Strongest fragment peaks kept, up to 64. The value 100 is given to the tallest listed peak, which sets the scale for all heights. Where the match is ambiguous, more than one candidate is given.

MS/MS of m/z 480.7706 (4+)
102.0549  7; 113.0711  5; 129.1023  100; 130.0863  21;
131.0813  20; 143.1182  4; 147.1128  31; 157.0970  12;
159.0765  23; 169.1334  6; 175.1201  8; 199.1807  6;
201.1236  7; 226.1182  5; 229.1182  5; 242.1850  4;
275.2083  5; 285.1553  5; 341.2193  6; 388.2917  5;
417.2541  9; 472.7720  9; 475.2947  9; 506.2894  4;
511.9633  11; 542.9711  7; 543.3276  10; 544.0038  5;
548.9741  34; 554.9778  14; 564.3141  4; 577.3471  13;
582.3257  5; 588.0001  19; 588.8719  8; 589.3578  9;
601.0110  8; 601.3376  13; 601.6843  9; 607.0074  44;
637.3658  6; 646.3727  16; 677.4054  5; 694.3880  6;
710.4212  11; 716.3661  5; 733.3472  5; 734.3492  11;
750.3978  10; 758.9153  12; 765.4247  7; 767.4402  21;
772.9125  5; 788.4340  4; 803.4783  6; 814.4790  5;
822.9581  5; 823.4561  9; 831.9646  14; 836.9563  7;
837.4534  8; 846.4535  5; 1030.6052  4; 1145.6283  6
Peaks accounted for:
147.11  y1
275.21  y2
388.29  y3
475.29  y7(2+)
646.37  y10(2+)
710.42  y11(2+)
767.44  y12(2+)
511.96  y12(3+)
831.96  y13(2+)
554.98  y13(3+)
588.00  y14(3+)
607.01  y15(3+)
159.08  b2
129.10  y1-H2O
130.09  y1-NH3
637.37  y10-H2O(2+)
822.96  y13-H2O(2+)
823.46  y13-NH3(2+)
131.08  a2
157.10  internal GV
201.12  internal VE-CO
229.12  internal VE
242.19  internal LK
102.05  imm(E)
Possible identities: {"TGVENKDNIYRLELKK": "99%"}
Explained intensity: 58% | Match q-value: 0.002 | From protein: Alpha-N-acetylglucosaminidase (Amuc_1220, B2URG0) | Position in protein: 804-819

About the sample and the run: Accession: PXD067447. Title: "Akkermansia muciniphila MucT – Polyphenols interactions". Derived from Akkermansia muciniphila ATCC BAA-835. The sample: strain: MucT (ATCC BAA-835); material: cells; medium: basal medium; treatment: vehicle control; time: 21 h. The proteins underwent trypsin digestion. Recorded with HCD fragmentation (instrument: Orbitrap Exploris 480).